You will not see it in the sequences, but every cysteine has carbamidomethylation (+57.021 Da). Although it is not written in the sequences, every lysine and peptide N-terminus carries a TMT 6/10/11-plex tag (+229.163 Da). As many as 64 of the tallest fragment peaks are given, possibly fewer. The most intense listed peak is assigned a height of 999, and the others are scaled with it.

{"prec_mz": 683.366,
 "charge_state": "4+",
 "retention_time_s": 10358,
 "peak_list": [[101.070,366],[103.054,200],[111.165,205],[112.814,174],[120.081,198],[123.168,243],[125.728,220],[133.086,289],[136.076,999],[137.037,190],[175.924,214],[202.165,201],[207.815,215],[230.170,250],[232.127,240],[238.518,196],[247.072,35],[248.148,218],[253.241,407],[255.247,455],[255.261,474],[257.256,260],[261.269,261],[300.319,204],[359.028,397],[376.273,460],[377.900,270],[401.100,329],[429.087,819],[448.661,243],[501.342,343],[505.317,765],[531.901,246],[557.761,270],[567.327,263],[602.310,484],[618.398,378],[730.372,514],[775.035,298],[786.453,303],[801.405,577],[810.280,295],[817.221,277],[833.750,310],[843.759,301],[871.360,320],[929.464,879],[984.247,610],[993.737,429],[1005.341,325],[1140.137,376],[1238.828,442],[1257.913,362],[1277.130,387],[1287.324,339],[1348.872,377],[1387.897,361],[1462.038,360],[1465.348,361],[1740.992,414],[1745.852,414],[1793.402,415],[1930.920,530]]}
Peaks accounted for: imm. Q (101.070), imm. F (120.081), imm. Y (136.076), whole tag (230.170), y1 (376.273), y2 (505.317), b3 (602.310), y3 (618.398), b5 (730.372), b6 (801.405), b7 (929.464), b15-H2O (1745.852)
Peptide: WGEAGAQYVVESTGVFTTIEK
Probability correct: 0.90
Mods: only the fixed ones
Intensity explained: 28%
Cleavages seen: 7 of 20
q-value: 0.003
Protein: Glyceraldehyde-3-phosphate dehydrogenase (A0A3Q2G876)
Organism: Cyprinodon variegatus
Observed mass: 2729.435 Da
Order not shown by the fragments: W1-E3, A4-G5, Y8-T18

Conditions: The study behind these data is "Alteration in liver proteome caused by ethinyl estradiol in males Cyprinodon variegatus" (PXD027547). Taxonomy: Cyprinodon variegatus. Conditions of this sample: run type: fraction series; material: liver; sex: male; TMT mix: 5 ethinyl estradiol 100 ng/L pools and 5 solvent control (DMSO) pools; time: 7 days exposure. Peptides were produced with trypsin as the protease. Mass spectrometer: LTQ Orbitrap Elite.